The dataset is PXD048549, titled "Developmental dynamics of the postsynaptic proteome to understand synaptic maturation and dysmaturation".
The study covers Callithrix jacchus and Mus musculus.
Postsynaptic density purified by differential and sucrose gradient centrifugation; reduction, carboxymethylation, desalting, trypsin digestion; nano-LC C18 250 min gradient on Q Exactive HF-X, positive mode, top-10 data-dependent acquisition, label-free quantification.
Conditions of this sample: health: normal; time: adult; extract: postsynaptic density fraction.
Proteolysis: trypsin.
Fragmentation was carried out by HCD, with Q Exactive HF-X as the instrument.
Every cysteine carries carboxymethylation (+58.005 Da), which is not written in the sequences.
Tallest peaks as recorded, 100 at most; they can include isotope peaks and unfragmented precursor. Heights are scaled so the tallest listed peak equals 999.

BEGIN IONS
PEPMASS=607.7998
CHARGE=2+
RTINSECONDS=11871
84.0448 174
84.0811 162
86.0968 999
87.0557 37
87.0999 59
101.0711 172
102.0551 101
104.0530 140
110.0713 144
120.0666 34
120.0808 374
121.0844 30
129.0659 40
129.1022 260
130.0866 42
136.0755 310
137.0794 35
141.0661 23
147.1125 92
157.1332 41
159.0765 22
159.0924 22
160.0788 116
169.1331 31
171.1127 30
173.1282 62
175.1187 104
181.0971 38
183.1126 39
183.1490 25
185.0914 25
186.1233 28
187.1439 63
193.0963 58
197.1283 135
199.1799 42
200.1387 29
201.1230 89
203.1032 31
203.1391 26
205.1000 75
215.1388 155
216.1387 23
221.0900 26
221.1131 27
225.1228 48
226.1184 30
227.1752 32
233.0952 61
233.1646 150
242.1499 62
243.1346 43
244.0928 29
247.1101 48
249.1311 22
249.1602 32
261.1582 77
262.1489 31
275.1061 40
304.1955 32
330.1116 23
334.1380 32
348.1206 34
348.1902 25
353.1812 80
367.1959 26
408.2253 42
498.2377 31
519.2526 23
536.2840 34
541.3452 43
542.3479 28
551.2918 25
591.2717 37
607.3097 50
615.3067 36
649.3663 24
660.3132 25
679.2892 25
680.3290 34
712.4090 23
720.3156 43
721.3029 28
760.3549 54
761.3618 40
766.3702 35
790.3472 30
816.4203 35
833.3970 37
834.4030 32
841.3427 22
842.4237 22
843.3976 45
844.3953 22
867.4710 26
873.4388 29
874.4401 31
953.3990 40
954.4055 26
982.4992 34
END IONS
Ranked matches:
1) MTDFAIQFNK (prob. 90%)
PTMs: none; Mass error: +4.0 ppm; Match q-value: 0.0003; Observed mass: 1213.585 Da; Peptide ends: one end was not made by the enzyme; Order taken from the database: M1-T2, F4-A5
Fragment ions: 84.0448 (immonium Q-17); 84.0811 (immonium K-17); 86.0968 (immonium L/I); 87.0557 (immonium N); 87.0999 (immonium L/I isotope); 101.0711 (immonium Q); 104.0530 (immonium M); 120.0808 (immonium F); 121.0844 (immonium F isotope); 129.1022 (y1-18); 130.0866 (y1-17); 147.1125 (y1); 205.1000 (a2); 233.0952 (b2); 261.1582 (y2); 330.1116 (b3-18); 334.1380 (int DFA); 348.1206 (b3); 408.2253 (y3); 519.2526 (y4-17); 536.2840 (y4); 649.3663 (y5); 790.3472 (b7-17); 867.4710 (y7); 982.4992 (y8)